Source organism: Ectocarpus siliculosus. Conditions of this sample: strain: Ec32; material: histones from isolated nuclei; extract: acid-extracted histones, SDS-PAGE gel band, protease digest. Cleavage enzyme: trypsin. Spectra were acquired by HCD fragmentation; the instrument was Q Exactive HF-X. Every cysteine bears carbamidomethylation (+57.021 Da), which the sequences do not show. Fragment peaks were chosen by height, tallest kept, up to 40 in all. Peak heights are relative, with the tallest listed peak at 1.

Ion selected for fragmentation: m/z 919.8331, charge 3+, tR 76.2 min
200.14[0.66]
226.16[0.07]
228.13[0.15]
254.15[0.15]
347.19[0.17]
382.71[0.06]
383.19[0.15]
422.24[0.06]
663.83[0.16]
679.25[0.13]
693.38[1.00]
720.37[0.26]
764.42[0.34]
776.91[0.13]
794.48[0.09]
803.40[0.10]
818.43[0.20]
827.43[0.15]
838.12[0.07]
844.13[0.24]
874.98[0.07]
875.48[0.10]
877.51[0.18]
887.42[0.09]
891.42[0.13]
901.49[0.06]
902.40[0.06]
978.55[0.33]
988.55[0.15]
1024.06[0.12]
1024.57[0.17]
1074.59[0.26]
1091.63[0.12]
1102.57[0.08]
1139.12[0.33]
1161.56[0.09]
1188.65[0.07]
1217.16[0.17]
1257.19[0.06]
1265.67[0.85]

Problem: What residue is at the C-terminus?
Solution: Arginine, R.

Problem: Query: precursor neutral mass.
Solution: M = (m/z − 1.00728) × 3 = 2756.477 Da.

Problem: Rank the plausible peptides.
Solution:
- NLPGVETACVDR(me)LNLLTLAPGGHIGR: 98%

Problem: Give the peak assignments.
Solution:
693.38  y7
1265.67  y24^2
200.14  a2
764.42  y8
1139.12  y21^2
978.55  y10
1074.59  y20^2
720.37  b13^2
844.13  y24^3
877.51  y9
1024.57  y19^2 iso1
347.19  y7^2
1217.16  y23^2
663.83  b12^2
254.15  PGV internal
228.13  b2
988.55  y18^2
383.19  PGVE internal
1024.06  y19^2
1091.63  y11
1188.65  y22^2
382.71  y8^2